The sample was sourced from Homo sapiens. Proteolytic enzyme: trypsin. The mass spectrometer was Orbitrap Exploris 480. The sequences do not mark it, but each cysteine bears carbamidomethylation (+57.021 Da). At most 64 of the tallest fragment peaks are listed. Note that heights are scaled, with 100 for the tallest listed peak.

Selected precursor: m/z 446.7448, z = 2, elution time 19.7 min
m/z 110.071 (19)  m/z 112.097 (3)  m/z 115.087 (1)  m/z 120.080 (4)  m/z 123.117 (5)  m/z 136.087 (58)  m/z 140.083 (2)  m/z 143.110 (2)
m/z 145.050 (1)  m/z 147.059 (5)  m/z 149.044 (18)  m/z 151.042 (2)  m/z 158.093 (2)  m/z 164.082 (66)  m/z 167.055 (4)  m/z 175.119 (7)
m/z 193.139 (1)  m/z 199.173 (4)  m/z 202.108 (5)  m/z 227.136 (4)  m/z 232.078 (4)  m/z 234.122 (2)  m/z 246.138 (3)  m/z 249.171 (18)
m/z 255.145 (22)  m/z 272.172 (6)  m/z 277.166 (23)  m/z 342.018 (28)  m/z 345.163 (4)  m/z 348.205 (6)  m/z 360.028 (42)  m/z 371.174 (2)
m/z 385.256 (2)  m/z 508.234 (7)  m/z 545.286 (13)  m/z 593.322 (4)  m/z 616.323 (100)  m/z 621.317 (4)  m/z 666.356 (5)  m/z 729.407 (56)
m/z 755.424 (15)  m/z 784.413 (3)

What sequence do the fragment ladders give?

With a charge of 2+, the precursor at m/z 446.7448 amounts to 891.475 Da as a neutral molecule.

y ladder, starting at 19.018 for water plus a proton, read from the C-terminus:
y1 175.119: +156.101 = R
y2 272.172: +97.053 = P
y3 385.256: +113.084 = L/I
y4 545.286: +160.030 = C(+57.02)
y5 616.323: +71.037 = A
y6 729.407: +113.084 = L/I
Difference between MH+ and the last y ion: 163.08 = a gap consistent with Y

b series read N-terminus first; origin at a proton (1.007):
b1 164.082: +163.075 = a gap consistent with Y
b2 277.166: +113.084 = L/I
b3 348.205: +71.039 = A
b4 508.234: +160.029 = C(+57.02)
b5 621.317: +113.083 = L/I
The gap from the last b ion to the whole peptide (MH+, less water) is 253.15, which corresponds to a gap that may be P + R (this step gives no order)

Combined: [163.075]LACLPR. These steps give only the mass of each gap. L stands for leucine or isoleucine, which have the same mass.

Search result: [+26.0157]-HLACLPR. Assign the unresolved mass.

163.075: [+26.0157]-H, 163.075 by calculation
Calculated mass 891.475 Da; observed 891.475 Da.

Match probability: 85%
Assignments: 110.07 (imm(H)), 136.09 (a1), 158.09 (y1-17), 164.08 (b1), 175.12 (y1), 249.17 (a2), 255.15 (y2-17), 272.17 (y2), 277.17 (b2), 348.21 (b3), 371.17 (int CLP), 385.26 (y3), 508.23 (b4), 545.29 (y4), 593.32 (a5), 616.32 (y5), 621.32 (b5), 729.41 (y6)